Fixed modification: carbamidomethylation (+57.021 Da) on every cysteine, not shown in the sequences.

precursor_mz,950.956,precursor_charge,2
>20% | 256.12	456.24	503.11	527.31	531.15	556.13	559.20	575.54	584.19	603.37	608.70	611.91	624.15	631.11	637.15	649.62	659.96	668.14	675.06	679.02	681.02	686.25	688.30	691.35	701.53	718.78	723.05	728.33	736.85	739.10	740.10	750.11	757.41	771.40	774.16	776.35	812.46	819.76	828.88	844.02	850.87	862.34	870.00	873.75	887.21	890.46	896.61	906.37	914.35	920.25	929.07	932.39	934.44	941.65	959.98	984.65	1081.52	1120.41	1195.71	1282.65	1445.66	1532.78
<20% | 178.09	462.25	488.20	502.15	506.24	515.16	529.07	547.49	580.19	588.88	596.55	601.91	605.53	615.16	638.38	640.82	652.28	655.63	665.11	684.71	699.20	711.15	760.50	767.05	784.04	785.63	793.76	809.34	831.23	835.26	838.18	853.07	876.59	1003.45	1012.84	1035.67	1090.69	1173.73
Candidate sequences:
1) AALLSYSNFGSVDNEGTR (prob. 0.99)
Formula: C81H125N23O30; Intensity explained: 19%; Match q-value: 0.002; Stretches of unproven order: A1-L3, G10-V12, D13-N14, E15-R18
Peak assignments: 256.12 -> b3 | 456.24 -> b5 | 462.25 -> y4 | 688.30 -> b7-H2O | 691.35 -> y6 | 767.05 -> y14++ | 934.44 -> y9 | 1081.52 -> y10 | 1195.71 -> y11 | 1282.65 -> y12 | 1445.66 -> y13 | 1532.78 -> y14

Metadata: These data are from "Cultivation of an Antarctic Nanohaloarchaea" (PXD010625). Sample details: run type: fraction series; organism: Candidatus Nanohaloarchaeum antarcticus with Halorubrum lacusprofundi (enrichment co-culture); material: cells (whole cell protein extract); extract: SDS-PAGE gel slice, in-gel trypsin digest; fraction: gel slice above 315 kDa. Protease used: trypsin. The experiment used Orbitrap Fusion Lumos as its mass spectrometer. Fragments were measured at unit resolution, so match them within 0.5 m/z.